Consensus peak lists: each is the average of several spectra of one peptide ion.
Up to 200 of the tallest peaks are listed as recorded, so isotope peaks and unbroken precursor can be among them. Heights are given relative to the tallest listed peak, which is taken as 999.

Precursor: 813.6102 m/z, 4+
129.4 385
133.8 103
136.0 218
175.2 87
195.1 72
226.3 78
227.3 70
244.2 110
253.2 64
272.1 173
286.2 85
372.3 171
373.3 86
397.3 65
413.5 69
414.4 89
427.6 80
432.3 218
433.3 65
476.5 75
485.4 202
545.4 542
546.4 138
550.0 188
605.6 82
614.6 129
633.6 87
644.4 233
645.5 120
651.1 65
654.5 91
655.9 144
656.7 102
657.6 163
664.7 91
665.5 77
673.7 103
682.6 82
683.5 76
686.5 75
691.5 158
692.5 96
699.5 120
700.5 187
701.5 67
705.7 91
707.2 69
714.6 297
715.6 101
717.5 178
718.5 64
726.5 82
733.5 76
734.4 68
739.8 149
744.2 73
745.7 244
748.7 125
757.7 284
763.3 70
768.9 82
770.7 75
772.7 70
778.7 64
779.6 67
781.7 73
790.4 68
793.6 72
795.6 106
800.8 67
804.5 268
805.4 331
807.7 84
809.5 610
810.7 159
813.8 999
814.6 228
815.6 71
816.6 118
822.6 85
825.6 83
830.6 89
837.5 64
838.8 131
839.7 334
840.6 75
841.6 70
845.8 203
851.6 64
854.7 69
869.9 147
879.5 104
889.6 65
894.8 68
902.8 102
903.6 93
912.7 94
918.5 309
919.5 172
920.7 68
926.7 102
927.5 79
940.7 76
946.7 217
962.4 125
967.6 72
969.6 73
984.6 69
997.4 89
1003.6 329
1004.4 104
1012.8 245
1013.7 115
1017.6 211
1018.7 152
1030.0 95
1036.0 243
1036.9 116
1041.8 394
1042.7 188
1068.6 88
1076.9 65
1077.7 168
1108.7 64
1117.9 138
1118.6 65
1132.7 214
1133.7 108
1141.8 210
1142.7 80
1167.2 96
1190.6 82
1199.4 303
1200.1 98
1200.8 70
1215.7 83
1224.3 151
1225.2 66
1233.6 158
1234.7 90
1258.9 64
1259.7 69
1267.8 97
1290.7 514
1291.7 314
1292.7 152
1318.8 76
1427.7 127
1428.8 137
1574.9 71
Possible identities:
  KDGLMATHDEETAN[Deamidated]YFHGTDVNC[Carbamidomethyl]VLC[Carbamidomethyl]PR | more likely than not, 75%
  KDGLMATHDEETANYFHGTDVN[Deamidated]C[Carbamidomethyl]VLC[Carbamidomethyl]PR | less likely, 25%
Source protein: Phospholipase D alpha 1 (PLD1, Q43270)
Peak labels for the first candidate: {"136.0": "imm. Y", "175.2": "y1", "244.2": "b2", "397.3": "b4-17", "414.4": "b4", "432.3": "y3", "433.3": "y3 13C", "485.4": "b9^2+", "545.4": "y4 or b5", "550.0": "b10^2+", "614.6": "b11^2+", "644.4": "y5", "645.5": "y5 13C", "700.5": "b13^2+", "714.6": "y12^2+", "717.5": "b7", "718.5": "b7 13C", "745.7": "b20^3+", "757.7": "b14^2+", "804.5": "y6", "809.5": "p-18^4+", "837.5": "b8-17", "839.7": "b15^2+", "845.8": "y21^3+", "918.5": "y7", "919.5": "y7 13C", "969.6": "b9", "1003.6": "y26^3+", "1017.6": "y8", "1018.7": "y8 13C", "1041.8": "y27^3+", "1077.7": "y18^2+", "1132.7": "y9", "1133.7": "y9 13C", "1199.4": "y20^2+", "1215.7": "b22-18^2+ or y10-18", "1233.6": "y10", "1234.7": "y10 13C", "1290.7": "y11", "1291.7": "y11 13C", "1318.8": "y22^2+", "1427.7": "y12", "1428.8": "y12 13C", "1574.9": "y13"}

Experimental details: The material is from Zea mays. Peptides were fragmented with HCD. Fragment m/z values are accurate only to about 0.5.